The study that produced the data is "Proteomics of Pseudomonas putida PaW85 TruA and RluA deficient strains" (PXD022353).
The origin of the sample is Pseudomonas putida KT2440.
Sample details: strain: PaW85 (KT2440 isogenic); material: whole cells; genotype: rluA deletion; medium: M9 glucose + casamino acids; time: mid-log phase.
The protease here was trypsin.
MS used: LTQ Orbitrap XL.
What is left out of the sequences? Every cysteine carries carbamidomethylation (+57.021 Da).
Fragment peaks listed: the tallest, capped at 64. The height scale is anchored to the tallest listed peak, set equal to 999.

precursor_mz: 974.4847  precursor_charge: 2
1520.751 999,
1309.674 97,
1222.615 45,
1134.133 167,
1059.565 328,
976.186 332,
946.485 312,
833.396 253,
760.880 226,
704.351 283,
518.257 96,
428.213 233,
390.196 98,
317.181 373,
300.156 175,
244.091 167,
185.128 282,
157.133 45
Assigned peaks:
157.133	a2
185.128	b2
244.091	internal DQ
300.156	b3
390.196	y4
428.213	b4
518.257	y5
704.351	y7
760.880	y14++
833.396	y8
946.485	y9
1059.565	y10
1222.615	y11
1309.674	y12
1520.751	y14
Peptide candidates:
* LADQPNSYLLESVQGGEK: 0.99
Modified residues: none | Molecular formula: C84H134N22O31 | Precursor mass error: -1.9 ppm | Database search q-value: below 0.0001 | Measured neutral mass: 1946.955 Da